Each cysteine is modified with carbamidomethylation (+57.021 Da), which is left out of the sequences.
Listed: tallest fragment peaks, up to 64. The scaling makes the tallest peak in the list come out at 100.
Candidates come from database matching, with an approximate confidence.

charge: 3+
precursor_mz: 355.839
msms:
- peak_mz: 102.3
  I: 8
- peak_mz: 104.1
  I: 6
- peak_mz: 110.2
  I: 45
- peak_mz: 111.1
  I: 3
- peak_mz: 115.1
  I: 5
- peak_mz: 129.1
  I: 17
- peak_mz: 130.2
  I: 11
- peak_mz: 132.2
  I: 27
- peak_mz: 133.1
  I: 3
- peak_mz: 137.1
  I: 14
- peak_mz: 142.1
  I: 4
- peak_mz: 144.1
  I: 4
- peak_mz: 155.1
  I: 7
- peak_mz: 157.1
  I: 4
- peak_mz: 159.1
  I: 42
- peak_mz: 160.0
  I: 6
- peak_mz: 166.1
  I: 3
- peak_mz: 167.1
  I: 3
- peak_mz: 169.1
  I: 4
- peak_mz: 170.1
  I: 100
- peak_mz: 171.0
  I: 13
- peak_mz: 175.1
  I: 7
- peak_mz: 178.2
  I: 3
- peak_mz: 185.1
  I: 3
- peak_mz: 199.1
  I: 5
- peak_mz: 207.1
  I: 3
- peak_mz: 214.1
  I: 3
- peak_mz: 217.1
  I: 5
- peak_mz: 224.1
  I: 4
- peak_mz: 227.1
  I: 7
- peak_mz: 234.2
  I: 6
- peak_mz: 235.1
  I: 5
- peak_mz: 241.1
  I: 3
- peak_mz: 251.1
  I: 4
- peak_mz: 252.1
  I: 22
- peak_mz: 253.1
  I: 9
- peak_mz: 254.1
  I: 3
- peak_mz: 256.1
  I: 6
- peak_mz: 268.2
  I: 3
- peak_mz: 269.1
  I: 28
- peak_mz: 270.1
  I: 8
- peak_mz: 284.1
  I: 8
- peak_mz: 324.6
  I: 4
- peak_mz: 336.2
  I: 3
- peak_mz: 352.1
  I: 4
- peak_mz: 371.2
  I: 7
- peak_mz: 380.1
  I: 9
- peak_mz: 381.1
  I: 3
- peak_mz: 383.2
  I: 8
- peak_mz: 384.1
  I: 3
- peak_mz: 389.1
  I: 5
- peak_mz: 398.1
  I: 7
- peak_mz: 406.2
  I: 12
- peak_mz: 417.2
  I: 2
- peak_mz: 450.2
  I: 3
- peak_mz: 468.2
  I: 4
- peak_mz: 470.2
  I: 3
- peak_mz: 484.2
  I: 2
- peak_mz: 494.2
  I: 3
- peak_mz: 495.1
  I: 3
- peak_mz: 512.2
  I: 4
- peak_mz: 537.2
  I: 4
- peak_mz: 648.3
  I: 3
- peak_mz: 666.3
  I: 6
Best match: WGGVEMHNK[Label:13C(6)15N(2)] 99%
Mods: a heavy SILAC label on K9 | Formula: C40[13C]6H68N12[15N]2O13S | Source protein: Hexokinase-2 (HK2, P52789) | Neutral mass: 1064.495 Da
Labelled peaks:
m/z 104.1: M immonium
m/z 110.2: H immonium
m/z 137.1: y1-H2O
m/z 155.1: y1
m/z 159.1: W immonium
m/z 252.1: y2-NH3
m/z 269.1: y2 or y4^2
m/z 406.2: y3
m/z 537.2: y4
m/z 666.3: y5

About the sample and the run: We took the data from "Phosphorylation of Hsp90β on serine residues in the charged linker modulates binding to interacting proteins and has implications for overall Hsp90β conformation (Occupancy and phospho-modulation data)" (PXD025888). Sample: Homo sapiens. MS used: Orbitrap Fusion. Fragments were measured at unit resolution, so match them within 0.5 m/z.